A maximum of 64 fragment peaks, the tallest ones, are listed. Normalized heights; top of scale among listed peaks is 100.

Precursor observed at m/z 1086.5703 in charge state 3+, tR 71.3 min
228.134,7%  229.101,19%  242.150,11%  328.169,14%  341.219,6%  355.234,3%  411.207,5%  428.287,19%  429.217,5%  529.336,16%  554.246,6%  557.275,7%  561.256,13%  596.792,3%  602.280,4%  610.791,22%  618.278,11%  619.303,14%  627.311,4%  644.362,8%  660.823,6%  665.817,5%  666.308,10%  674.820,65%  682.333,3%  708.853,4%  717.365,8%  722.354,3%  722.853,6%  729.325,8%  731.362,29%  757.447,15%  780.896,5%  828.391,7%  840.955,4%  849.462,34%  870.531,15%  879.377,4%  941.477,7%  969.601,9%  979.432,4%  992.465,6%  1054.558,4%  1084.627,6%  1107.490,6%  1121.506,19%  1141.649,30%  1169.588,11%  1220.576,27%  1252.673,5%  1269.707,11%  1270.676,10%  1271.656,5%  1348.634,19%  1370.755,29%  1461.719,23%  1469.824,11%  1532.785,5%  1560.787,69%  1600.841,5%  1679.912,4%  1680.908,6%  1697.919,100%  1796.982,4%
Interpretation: LQQC[Carbamidomethyl]HPDLEVQLVPMVTQGDVILDTPLAK [99%]
Calculated mass: 3256.6836 Da; Precursor error: +1.7 ppm; Bonds covered: 19 of 28; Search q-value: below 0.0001; From protein: Porphobilinogen deaminase (hemC, Q7MYN1); Location: 27-55; Protein's organism: Photorhabdus laumondii; Neutral mass: 3256.689 Da
Marked peaks: y4 at 428.287 | y5 +T at 529.336 | y6 +D at 644.362 | y7 +L at 757.447 | y8 +I at 870.531 | y9 +V at 969.601 | y10 +D at 1084.627 | y11 +G at 1141.649 | y12 +Q at 1269.707 | y13 +T at 1370.755 | y14 +V at 1469.824 | y16 +PM at 1697.919 | y16^2 at 849.462 | y17 +V at 1796.982 | b2 +LQ at 242.150 | b7 at 879.377 | b8 +L at 992.465 | b9 +E at 1121.506 | b9^2 at 561.256 | b10 +V at 1220.576 | b10^2 at 610.791 | b11 +Q at 1348.634 | b11^2 at 674.820 | b12 +L at 1461.719 | b12^2 at 731.362 | b13 +V at 1560.787 | b13^2 at 780.896 | y12-NH3 at 1252.673 | y16-H2O at 1679.912 | y16-NH3^2 at 840.955 | b10-NH3^2 at 602.280 | b11-H2O^2 at 665.817 | b11-NH3^2 at 666.308 | b12-H2O^2 at 722.354 | b12-NH3^2 at 722.853 | a13 at 1532.785 | internal-VQ at 228.134 | internal-PM at 229.101 | internal-VPM at 328.169 | internal-VQL at 341.219 | internal-PMVT at 429.217 | internal-PMVTQ at 557.275 | internal-PDLEVQ at 682.333 | y16-H2O+i at 1680.908

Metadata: The sample originates from Photorhabdus laumondii. Enzyme: trypsin. Spectra from Q Exactive.